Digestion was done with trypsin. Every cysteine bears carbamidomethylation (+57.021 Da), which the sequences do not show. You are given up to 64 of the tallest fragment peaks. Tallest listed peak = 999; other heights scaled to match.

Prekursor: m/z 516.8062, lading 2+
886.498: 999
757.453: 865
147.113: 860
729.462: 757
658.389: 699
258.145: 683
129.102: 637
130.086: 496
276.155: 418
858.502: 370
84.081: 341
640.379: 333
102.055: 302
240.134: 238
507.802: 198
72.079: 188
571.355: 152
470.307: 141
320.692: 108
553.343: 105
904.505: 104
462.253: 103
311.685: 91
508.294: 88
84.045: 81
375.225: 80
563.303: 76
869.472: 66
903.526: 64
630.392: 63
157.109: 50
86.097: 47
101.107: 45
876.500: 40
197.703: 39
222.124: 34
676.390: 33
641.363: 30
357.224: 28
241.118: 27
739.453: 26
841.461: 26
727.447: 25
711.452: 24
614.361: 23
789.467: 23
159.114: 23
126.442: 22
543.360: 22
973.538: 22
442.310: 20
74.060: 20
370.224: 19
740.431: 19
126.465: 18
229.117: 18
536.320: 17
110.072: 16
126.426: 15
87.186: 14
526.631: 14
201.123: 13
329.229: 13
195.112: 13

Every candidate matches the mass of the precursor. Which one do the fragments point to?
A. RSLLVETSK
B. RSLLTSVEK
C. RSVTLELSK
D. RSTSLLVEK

RSLLTSVEK, option B.

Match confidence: 99%
Ion assignments: imm V at 72.079 | imm T at 74.060 | imm E-18 at 84.045 | imm K-17 at 84.081 | imm L/I at 86.097 | imm K at 101.107 | imm E at 102.055 | y1-18 at 129.102 | y1-17 at 130.086 | y1 at 147.113 | internal-SL at 201.123 | internal-VE at 229.117 | y2-18 at 258.145 | y2 at 276.155 | b6-18^2 at 320.692 | a3 at 329.229 | b3 at 357.224 | b7-18^2 at 370.224 | y3 at 375.225 | a4 at 442.310 | y4 at 462.253 | b4 at 470.307 | p-18^2 at 507.802 | p-17^2 at 508.294 | a5 at 543.360 | b5-18 at 553.343 | y5 at 563.303 | b5 at 571.355 | a6 at 630.392 | b6-18 at 640.379 | b6-17 at 641.363 | b6 at 658.389 | y6 at 676.390 | a7 at 729.462 | b7-18 at 739.453 | b7-17 at 740.431 | b7 at 757.453 | y7 at 789.467 | y8-18 at 858.502 | b8-17 at 869.472 | y8 at 876.500 | b8 at 886.498